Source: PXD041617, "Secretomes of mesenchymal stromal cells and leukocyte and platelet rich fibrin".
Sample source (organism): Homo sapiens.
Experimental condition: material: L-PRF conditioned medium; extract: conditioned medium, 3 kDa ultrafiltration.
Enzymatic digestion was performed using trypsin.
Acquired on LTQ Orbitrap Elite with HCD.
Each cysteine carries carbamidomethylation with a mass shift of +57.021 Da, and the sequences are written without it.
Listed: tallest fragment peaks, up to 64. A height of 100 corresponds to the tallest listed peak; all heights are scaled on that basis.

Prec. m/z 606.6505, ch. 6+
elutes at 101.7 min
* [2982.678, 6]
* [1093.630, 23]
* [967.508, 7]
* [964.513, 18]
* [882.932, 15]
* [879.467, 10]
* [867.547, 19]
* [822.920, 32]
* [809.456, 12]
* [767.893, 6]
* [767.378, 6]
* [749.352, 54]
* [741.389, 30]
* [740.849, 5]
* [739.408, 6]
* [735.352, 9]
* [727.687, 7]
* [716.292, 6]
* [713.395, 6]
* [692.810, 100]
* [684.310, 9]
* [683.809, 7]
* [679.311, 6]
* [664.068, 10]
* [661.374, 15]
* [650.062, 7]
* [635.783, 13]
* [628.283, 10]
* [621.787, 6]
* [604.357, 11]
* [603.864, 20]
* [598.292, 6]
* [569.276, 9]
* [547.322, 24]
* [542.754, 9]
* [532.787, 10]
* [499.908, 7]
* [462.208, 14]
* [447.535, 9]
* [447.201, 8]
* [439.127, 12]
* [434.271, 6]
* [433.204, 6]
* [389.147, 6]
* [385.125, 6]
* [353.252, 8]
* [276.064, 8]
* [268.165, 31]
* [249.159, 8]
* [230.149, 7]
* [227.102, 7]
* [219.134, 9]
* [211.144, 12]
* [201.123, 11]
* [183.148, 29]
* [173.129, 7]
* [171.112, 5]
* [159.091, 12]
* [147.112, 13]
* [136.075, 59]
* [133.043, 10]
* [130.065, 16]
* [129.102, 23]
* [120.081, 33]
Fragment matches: {"147.112": "y1 +K", "867.547": "y7", "434.271": "y7++", "1093.630": "y9 +PE", "547.322": "y9++", "603.864": "y10++ +L", "661.374": "y11++ +D", "741.389": "y12++ +C", "822.920": "y13++ +Y", "879.467": "y14++ +L", "964.513": "y16++ +GL", "713.395": "y18+++ +PI", "385.125": "b3 +SCH", "542.754": "b11++", "635.783": "b12++ +W", "692.810": "b13++ +N", "462.208": "b13+++", "749.352": "b14++ +I", "499.908": "b14+++", "882.932": "b17++ +PIG", "129.102": "y1-H2O", "683.809": "b13-H2O++", "684.310": "b13-NH3++", "740.849": "b14-NH3++", "171.112": "GL internal", "183.148": "IP-CO internal", "211.144": "IP internal", "227.102": "PE internal", "268.165": "PIG internal", "276.064": "CD internal", "389.147": "CDL internal", "439.127": "YCD internal", "133.043": "imm C(cam)", "136.075": "imm Y", "159.091": "imm W"}
First choice: SCHTGLGRSAGWNIPIGLLYCDLPEPRKPLEK
Match confidence: strong
Alternatives: none close
Modifications: only the fixed ones | Formula: C161H256N46O46S2 | Monoisotopic mass: 3633.8548 Da | Precursor error: +1.2 ppm | Bond coverage: 15 of 31 | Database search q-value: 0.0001 | From protein: Serotransferrin (TF, P02787) | Taxon: Homo sapiens | Neutral mass: 3633.859 Da